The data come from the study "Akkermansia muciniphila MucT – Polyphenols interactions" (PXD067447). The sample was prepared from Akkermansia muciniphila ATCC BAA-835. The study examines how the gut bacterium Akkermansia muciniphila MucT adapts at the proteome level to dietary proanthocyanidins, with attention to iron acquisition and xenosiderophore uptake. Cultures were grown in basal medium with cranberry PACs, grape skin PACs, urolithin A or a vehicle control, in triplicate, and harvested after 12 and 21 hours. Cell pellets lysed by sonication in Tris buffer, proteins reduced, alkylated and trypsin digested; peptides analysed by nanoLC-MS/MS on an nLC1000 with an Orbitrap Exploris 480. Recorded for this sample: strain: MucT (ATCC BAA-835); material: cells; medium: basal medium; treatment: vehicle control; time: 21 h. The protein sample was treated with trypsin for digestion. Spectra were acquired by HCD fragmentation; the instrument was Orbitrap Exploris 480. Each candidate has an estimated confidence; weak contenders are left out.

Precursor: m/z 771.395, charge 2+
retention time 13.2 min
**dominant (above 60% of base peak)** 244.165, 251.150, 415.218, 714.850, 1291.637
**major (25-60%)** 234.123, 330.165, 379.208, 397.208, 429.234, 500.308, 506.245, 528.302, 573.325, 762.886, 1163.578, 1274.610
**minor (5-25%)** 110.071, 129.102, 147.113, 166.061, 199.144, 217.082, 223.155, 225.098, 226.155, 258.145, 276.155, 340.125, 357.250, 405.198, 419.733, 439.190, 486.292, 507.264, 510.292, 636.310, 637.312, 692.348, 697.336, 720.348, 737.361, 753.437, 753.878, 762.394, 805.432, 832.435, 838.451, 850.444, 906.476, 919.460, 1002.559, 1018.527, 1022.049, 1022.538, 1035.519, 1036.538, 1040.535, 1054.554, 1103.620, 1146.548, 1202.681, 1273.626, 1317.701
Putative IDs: {"LHQQETLSVTEEK": "99%"}
Modifications: none
Bonds covered: 11 of 12
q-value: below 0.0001
Source protein: L-serine dehydratase (Amuc_1268, B2URK8)
Residues: 92-104
Precursor neutral mass: 1540.775 Da
Order taken from the database: S8-V9
Assigned peaks:
  110.07 imm(H)
  129.10 y1-H2O
  147.11 y1
  223.16 a2
  251.15 b2
  258.15 y2-H2O
  276.16 y2
  330.17 internal VTE
  379.21 b3
  405.20 y3
  506.25 y4
  507.26 b4
  636.31 b5
  637.31 y11-H2O^2
  692.35 y6
  714.85 y12^2
  737.36 b6
  762.39 parent-H2O^2
  762.89 parent-NH3^2
  805.43 y7
  832.44 b7-H2O
  850.44 b7
  906.48 y8
  919.46 b8-H2O
  1018.53 b9-H2O
  1035.52 y9
  1036.54 b9
  1146.55 y10-NH3
  1163.58 y10
  1273.63 y11-H2O
  1274.61 y11-NH3
  1291.64 y11